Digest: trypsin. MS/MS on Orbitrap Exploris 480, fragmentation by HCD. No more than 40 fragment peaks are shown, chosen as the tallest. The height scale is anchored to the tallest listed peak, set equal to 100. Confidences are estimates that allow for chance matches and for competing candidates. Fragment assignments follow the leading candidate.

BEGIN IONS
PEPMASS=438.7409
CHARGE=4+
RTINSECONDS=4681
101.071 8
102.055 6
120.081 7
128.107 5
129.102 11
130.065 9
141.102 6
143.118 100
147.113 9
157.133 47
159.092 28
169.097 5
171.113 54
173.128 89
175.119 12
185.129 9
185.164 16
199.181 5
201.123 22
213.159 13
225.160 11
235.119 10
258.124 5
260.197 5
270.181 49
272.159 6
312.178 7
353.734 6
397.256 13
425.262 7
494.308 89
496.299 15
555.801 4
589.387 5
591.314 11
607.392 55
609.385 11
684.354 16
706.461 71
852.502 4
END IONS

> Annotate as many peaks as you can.
175.119 is y1, 312.178 is y2, 425.262 is y3, 496.299 is y4, 609.385 is y5, 852.502 is y7, 555.801 is y9++, 591.314 is y10++, 684.354 is y11++, 201.123 is b2, 272.159 is b3, 173.128 is a2, 102.055 is Imm-E, 159.092 is Imm-W

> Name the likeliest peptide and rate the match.
TVAIWAEEDKLALHR (0.99)

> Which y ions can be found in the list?
y1, y2, y3, y4, y5, y7, y9, y10 and y11.

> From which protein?
Pyruvate carboxylase (RL4638, Q1MAB7, Rhizobium johnstonii), residues 29 to 43; number of other genes with the same peptide: 10.

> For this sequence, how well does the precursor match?
By calculation the m/z is 438.7414, which means an error of -1.2 ppm.